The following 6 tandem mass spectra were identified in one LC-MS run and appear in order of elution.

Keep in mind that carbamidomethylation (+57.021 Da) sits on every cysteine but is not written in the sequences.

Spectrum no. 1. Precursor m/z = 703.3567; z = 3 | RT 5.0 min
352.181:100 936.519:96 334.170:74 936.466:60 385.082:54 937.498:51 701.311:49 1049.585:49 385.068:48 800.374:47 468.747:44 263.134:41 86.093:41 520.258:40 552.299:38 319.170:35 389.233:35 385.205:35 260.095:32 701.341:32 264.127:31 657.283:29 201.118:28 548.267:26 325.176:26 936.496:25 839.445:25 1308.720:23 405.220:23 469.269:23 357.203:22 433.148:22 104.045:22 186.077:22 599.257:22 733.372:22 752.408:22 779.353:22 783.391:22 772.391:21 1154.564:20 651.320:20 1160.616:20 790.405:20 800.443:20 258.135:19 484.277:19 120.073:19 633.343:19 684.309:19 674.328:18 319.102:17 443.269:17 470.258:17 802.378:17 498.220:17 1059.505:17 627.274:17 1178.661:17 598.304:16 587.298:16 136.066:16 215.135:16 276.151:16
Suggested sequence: NAMDLGVVMQLPSSIYLEK [90%]
Elemental formula: C93H154N22O29S2
Share of listed intensity explained: 19%
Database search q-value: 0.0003
Labelled peaks:
- 276.151: y2
- 389.233: y3
- 552.299: y4
- 752.408: y6
- 839.445: y7
- 936.496: y8
- 468.747: y8++
- 1049.585: y9
- 701.341: b7
- 1059.505: b10
- 1160.616: y10-NH3
- 684.309: b7-NH3
- 1154.564: b11-H2O

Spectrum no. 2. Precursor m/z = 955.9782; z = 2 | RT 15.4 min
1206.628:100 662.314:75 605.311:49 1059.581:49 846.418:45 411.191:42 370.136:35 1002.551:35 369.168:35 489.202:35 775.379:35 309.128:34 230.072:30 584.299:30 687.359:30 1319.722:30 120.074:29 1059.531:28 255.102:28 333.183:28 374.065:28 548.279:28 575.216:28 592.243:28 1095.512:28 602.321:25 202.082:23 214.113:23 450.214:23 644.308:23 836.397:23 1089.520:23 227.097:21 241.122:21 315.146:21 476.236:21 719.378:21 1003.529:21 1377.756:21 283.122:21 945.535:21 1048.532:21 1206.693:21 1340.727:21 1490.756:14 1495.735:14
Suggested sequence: DNASFGIFGGVAIGGNTWK [90%]
Elemental formula: C87H127N23O26
Share of listed intensity explained: 38%
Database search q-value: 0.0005
Labelled peaks:
- 548.279: y4
- 605.311: y5
- 662.314: y6
- 945.535: y9
- 1002.551: y10
- 1059.581: y11
- 1206.628: y12
- 1319.722: y13
- 592.243: b6
- 644.308: y6-H2O
- 370.136: b4-H2O
- 575.216: b6-NH3
- 202.082: a2

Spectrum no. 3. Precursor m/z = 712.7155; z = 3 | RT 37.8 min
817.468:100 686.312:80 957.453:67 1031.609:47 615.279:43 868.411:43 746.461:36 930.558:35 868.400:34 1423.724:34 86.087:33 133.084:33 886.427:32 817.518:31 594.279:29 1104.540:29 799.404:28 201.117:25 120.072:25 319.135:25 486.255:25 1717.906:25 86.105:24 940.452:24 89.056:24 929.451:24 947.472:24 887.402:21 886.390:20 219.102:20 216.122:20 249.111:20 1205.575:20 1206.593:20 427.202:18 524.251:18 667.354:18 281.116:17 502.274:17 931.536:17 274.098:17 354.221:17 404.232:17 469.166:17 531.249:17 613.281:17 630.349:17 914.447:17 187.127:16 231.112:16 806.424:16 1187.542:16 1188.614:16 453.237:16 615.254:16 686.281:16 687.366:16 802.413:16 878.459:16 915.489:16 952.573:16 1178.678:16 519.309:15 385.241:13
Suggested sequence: REAEEAISAFTLAVQTALSK selected as M+1 [90%]
Elemental formula: C93H155N25O32
Share of listed intensity explained: 40%
Labelled peaks:
- 519.309: y5
- 817.468: y8
- 930.558: y9
- 1031.609: y10
- 1178.678: y11
- 615.279: b5
- 686.312: b6
- 799.404: b7
- 886.427: b8
- 957.453: b9
- 1104.540: b10
- 1205.575: b11
- 1717.906: b16
- 630.349: y6-NH3
- 868.411: b8-H2O
- 940.452: b9-NH3
- 594.279: b11-H2O++

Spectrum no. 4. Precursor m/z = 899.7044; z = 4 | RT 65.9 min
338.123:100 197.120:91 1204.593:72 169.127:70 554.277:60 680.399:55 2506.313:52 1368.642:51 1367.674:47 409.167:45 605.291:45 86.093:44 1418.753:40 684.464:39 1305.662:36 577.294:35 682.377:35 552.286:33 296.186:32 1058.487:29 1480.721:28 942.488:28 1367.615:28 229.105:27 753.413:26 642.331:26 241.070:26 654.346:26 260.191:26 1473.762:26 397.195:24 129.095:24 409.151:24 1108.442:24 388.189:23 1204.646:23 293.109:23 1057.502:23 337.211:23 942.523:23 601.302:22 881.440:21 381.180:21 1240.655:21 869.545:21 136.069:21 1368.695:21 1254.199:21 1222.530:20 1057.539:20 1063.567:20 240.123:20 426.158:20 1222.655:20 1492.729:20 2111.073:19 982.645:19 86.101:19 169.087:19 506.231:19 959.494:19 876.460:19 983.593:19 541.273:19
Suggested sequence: (pyro)-QEPAPVVEEKPAVESGTIIASIYFDFDKYEIK [90%]
Elemental formula: C167H251N35O53
Share of listed intensity explained: 25%
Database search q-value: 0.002
Labelled peaks:
- 680.399: y5
- 942.488: y7
- 1057.502: y8
- 1204.593: y9
- 1367.674: y10
- 1480.721: y11
- 876.460: y14++
- 2506.313: y22
- 409.167: b4
- 506.231: b5
- 605.291: b6
- 381.180: a4
- 682.377: PVVEEK internal

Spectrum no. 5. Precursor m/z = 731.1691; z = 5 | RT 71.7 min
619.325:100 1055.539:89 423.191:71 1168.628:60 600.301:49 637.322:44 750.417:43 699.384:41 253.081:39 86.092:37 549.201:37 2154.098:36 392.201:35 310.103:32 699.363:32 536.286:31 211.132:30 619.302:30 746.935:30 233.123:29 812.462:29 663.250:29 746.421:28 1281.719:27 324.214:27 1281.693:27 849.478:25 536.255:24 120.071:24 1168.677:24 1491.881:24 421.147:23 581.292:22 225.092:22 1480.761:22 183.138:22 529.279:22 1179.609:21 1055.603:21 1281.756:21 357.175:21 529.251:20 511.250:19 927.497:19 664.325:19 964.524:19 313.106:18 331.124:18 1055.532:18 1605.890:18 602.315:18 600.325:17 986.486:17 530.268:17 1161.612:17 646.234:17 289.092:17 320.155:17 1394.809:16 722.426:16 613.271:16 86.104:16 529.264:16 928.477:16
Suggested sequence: DHGLLTIVDNTFATPYCQNPLLLGADIVAHSGTK [99%]
Elemental formula: C162H255N43O51S
Share of listed intensity explained: 53%
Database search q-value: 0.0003
Labelled peaks:
- 529.279: y5
- 600.301: y6
- 699.384: y7
- 812.462: y8
- 927.497: y9
- 1055.539: y11
- 1168.628: y12
- 1281.719: y13
- 1394.809: y14
- 1491.881: y15
- 746.421: y15++
- 1605.890: y16
- 2154.098: y20
- 423.191: b4
- 536.286: b5
- 637.322: b6
- 750.417: b7
- 849.478: b8
- 964.524: b9
- 1179.609: b11
- 699.363: b13++
- 619.325: b6-H2O
- 1161.612: b11-H2O
- 581.292: b11-H2O++
- 1480.761: b14-H2O
- 722.426: a7
- 331.124: DNT internal
- 357.175: LGAD internal

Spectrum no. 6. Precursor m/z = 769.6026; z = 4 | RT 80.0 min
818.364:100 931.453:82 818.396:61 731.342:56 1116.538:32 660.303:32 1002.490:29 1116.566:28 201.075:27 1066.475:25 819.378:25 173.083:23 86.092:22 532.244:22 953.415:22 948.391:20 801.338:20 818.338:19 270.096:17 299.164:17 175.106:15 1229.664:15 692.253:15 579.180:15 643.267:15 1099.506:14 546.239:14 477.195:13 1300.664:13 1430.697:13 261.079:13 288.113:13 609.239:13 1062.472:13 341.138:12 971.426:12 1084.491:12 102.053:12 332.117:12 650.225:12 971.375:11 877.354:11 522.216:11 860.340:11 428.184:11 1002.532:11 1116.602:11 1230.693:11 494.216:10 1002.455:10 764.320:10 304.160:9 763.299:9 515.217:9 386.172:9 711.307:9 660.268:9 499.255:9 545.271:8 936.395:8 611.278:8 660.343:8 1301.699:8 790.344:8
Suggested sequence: AESAYSFNTLIASCMEALNALSAQNNER [90%]
Elemental formula: C128H203N37O47S2
Share of listed intensity explained: 44%
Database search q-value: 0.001
Labelled peaks:
- 304.160: y2
- 532.244: y4
- 660.303: y5
- 731.342: y6
- 818.364: y7
- 931.453: y8
- 1002.490: y9
- 1116.538: y10
- 1300.664: y12
- 288.113: b3
- 522.216: b5
- 1084.491: b10
- 515.217: y4-NH3
- 643.267: y5-NH3
- 801.338: y7-NH3
- 1099.506: y10-NH3
- 1066.475: b10-H2O
- 428.184: AQNN internal
- 102.053: immonium E

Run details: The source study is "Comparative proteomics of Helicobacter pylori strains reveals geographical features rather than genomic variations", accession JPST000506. Recorded for this sample: organism: Helicobacter pylori. Proteins were subjected to digestion with trypsin.